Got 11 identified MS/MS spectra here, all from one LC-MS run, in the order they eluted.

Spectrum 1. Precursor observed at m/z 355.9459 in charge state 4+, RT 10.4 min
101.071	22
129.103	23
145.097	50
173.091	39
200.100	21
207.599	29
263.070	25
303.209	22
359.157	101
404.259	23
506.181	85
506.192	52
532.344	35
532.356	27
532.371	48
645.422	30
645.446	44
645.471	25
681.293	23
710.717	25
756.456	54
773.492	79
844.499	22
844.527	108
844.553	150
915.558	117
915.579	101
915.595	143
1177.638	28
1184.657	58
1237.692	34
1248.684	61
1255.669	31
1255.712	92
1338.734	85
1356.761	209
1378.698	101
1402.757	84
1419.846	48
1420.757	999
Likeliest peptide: TAADM[Oxidation]AAQITKRK, probability 99%
Mods: oxidation on M5 | Chemical formula: C58H105N19O20S | Mass error: +2.9 ppm | Explained intensity: 57% | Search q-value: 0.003
Matched peaks: imm. Q 101.071, y1-H2O 129.103, a2 145.097, b2 173.091, y2 303.209, b4 359.157, b5 506.192, y4 532.356, y5 645.446, y6-NH3 756.456, y6 773.492, y7 844.527, y8 915.579, y10 1177.638, y11 1248.684, y12-CH4SO 1255.712, prec 1420.757

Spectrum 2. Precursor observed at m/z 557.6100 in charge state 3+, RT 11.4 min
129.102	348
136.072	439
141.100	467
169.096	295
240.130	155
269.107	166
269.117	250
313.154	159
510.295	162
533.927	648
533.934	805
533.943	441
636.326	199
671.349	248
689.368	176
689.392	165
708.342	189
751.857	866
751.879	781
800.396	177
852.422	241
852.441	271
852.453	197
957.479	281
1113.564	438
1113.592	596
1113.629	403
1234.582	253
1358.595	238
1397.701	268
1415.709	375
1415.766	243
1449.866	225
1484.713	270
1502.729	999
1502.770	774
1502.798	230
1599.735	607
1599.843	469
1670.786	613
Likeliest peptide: APSGSSGGICEKSKLYS, probability 99%
Mods: none | Chemical formula: C70H115N19O26S | Mass error: +6.0 ppm | Explained intensity: 38% | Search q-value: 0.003
Matched peaks: a2 141.100, b2 169.096, y2 269.117, b4 313.154, y4 510.295, y16(3+) 533.934, y12(2+) 636.326, y14(2+) 708.342, y15(2+) 751.857, y16(2+) 800.396, y8 957.479, y14-H2O 1397.701, y14 1415.709, y15-H2O 1484.713, y15 1502.729

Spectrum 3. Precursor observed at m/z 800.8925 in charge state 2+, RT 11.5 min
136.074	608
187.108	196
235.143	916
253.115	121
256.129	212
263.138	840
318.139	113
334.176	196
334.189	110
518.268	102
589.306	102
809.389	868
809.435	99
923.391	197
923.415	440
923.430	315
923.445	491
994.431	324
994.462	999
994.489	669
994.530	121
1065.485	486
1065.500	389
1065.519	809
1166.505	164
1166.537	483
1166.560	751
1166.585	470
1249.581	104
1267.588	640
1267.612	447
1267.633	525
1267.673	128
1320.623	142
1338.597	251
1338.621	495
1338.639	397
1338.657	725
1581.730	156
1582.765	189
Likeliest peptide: VYATTAANPRESSYA, probability 99%
Mods: none | Chemical formula: C69H105N19O25 | Mass error: +11.0 ppm | Explained intensity: 47% | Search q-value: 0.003
Matched peaks: imm. Y 136.074, a2 235.143, y2 253.115, b2 263.138, b3 334.176, b5-H2O 518.268, b6-H2O 589.306, y7 809.389, y8 923.415, y9 994.462, y10 1065.500, y11 1166.537, y12-H2O 1249.581, y12 1267.588, y13-H2O 1320.623, y13 1338.621

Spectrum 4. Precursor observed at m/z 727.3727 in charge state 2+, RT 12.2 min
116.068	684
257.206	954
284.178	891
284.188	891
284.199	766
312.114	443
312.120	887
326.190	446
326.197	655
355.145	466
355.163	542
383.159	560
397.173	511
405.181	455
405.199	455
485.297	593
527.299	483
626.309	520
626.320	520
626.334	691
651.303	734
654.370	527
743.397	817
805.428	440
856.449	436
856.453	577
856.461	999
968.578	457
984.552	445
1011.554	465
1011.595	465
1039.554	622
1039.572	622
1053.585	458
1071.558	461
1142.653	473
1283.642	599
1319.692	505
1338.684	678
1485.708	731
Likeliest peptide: [Gln->pyro-Glu]-QEAASKLTRAPDSP, probability 99%
Mods: cyclisation to pyroglutamate on the N-terminus | Chemical formula: C61H100N18O23 | Mass error: +6.9 ppm | Explained intensity: 33% | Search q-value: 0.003
Matched peaks: y1 116.068, b3 312.120, a4 355.163, b4 383.159, y4-H2O 397.173, y10-H2O(2+) 527.299, b12(2+) 626.320, y8 856.453, y9 984.552, a10 1011.554, b10 1039.554, y10-H2O 1053.585, y10 1071.558, b13 1338.684

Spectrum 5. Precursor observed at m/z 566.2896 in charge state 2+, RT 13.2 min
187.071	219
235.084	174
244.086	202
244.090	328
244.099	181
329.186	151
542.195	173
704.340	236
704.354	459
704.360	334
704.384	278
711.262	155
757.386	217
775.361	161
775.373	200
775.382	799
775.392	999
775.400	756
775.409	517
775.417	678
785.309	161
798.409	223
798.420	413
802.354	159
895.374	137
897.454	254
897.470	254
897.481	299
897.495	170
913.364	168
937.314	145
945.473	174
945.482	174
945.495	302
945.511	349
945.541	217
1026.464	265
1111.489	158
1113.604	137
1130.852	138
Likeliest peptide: DAGLAVRDVSE, probability 95%
Mods: none | Chemical formula: C46H78N14O19 | Mass error: +7.0 ppm | Explained intensity: 25% | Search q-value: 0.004
Matched peaks: b2 187.071, b3 244.090, y6 704.360, y7-H2O 757.386, y7 775.392, b8 798.409, b9 897.481, y9 945.495

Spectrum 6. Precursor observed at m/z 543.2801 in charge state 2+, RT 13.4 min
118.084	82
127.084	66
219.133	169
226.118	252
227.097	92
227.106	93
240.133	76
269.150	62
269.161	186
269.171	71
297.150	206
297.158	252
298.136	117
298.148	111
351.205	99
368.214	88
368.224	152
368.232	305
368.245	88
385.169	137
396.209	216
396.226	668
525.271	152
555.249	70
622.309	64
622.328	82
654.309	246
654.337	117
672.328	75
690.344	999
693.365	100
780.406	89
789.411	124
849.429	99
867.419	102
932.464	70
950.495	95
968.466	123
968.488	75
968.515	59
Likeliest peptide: GPAAVPEASSTV, probability 99%
Mods: none | Chemical formula: C46H76N12O18 | Mass error: +5.1 ppm | Explained intensity: 66% | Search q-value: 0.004
Matched peaks: y1 118.084, a2 127.084, y2 219.133, b3 226.118, PE internal 227.106, PAA internal 240.133, a4 269.161, b4 297.158, a5 368.232, PEAS internal 385.169, b5 396.226, b7 622.328, y7-H2O 672.328, y7 690.344, b8 693.365, b9 780.406, y8 789.411, b10-H2O 849.429, b10 867.419, b11-H2O 950.495, b11 968.466

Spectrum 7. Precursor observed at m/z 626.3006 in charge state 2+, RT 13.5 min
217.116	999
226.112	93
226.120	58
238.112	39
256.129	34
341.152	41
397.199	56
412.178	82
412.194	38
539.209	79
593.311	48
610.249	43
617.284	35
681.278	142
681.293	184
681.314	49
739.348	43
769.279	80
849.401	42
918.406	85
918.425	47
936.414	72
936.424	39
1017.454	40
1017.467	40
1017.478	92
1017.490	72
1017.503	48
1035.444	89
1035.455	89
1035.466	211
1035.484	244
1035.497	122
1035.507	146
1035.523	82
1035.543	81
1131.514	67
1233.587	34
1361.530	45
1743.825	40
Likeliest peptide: DPGDPGAAPASVPT, probability 90%
Mods: none | Chemical formula: C53H82N14O21 | Mass error: +7.0 ppm | Explained intensity: 46% | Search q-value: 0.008
Matched peaks: y2 217.116, PGA internal 226.120, PAS internal 256.129, b6 539.209, b7 610.249, prec-H2O(2+) 617.284, b8 681.278, b10 849.401, b11-H2O 918.406, b11 936.414, b12-H2O 1017.467, b12 1035.466

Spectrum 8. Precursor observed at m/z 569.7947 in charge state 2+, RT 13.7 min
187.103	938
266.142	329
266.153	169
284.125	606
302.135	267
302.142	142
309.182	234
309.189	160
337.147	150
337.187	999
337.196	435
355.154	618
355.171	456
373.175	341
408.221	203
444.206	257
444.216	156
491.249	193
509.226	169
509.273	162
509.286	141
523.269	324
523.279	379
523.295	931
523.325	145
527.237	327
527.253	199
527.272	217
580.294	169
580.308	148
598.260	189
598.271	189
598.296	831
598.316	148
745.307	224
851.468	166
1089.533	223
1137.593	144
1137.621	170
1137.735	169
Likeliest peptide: [Acetyl]-SATAATAPPAAPA, probability 90%
Mods: acetylation on the N-terminus | Chemical formula: C49H79N13O18 | Mass error: +7.2 ppm | Explained intensity: 44% | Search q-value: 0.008
Matched peaks: y2 187.103, APP internal 266.153, b3-H2O 284.125, b3 302.135, APPA internal 337.187, b4-H2O 355.154, b4 373.175, b5 444.206, y6 523.295, b6-H2O 527.253, b7-H2O 598.271

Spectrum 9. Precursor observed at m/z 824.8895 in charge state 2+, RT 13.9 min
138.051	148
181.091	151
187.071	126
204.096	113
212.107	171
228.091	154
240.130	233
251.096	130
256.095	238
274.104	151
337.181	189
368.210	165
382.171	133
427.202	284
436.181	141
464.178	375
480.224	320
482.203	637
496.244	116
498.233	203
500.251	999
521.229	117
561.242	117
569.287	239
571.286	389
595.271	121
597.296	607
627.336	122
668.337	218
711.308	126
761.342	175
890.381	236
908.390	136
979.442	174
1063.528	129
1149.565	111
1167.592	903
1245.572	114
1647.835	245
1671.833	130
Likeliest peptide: [Gln->pyro-Glu]-QPDGTPGGSGAAVAPAAGQG, probability 90%
Mods: cyclisation to pyroglutamate on the N-terminus | Chemical formula: C68H105N21O27 | Mass error: +9.4 ppm | Explained intensity: 55% | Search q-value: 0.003
Matched peaks: a2 181.091, y2-NH3 187.071, y2 204.096, PGG internal 212.107, DGT-H2O internal 256.095, DGT internal 274.104, PGGSGA internal 427.202, b5-H2O 464.178, b5 482.203, y6 500.251, b6-H2O 561.242, y7 571.286, b11-H2O 890.381, b11 908.390, b12 979.442, y15-H2O 1149.565, y15 1167.592

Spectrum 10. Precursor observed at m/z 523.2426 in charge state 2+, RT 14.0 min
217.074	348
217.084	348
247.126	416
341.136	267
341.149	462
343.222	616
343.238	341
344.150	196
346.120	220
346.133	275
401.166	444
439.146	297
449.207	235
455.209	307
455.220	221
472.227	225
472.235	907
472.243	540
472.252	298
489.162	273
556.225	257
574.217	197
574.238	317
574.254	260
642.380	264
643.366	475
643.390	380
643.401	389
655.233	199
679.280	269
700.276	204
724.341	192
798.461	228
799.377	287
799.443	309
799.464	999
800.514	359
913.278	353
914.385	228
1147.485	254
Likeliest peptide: VEDETPQDL, probability 95%
Mods: none | Chemical formula: C43H68N10O20 | Mass error: +9.1 ppm | Explained intensity: 19% | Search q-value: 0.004
Matched peaks: y2 247.126, b3 344.150, y4-NH3 455.209, y4 472.243, b5-H2O 556.225, b5 574.238, b7 799.377, b8 914.385

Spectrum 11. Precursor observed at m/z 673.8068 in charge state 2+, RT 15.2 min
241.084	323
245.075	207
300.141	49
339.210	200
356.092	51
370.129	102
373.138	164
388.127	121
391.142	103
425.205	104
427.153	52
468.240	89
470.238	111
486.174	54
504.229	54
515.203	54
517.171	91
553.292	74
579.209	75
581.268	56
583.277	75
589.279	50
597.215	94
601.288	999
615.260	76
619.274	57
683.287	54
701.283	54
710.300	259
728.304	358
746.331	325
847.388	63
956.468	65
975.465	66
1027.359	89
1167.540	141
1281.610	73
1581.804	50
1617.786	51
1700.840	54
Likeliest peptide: EEEGSTIPIQED, probability 90%
Mods: none | Chemical formula: C55H87N13O26 | Mass error: +7.8 ppm | Explained intensity: 59% | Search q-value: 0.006
Matched peaks: b2-H2O 241.084, y2-H2O 245.075, b3-H2O 370.129, y3-H2O 373.138, b3 388.127, y3 391.142, b4-H2O 427.153, PIQE internal 468.240, y4 504.229, y5-H2O 583.277, y5 601.288, b7-H2O 728.304, b7 746.331, b9 956.468

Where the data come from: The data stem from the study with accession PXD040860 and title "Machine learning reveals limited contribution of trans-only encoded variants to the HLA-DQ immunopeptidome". The biological source of the sample is Homo sapiens. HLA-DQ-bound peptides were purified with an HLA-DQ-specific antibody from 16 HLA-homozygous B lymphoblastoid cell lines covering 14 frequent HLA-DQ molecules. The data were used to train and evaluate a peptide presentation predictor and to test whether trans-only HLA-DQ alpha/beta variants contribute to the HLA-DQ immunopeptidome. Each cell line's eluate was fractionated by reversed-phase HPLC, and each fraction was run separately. Conditions of this sample: run type: fraction series; strain: IHW09075; material: HLA-homozygous B lymphoblastoid cells; medium: RPMI with 15% fetal bovine serum and sodium pyruvate; extract: HLA-DQ-bound peptides (SPVL3 antibody affinity eluate); fraction: RP-HPLC fraction 17. Note that the peptides were measured with no protease digestion. Measured on TripleTOF 5600.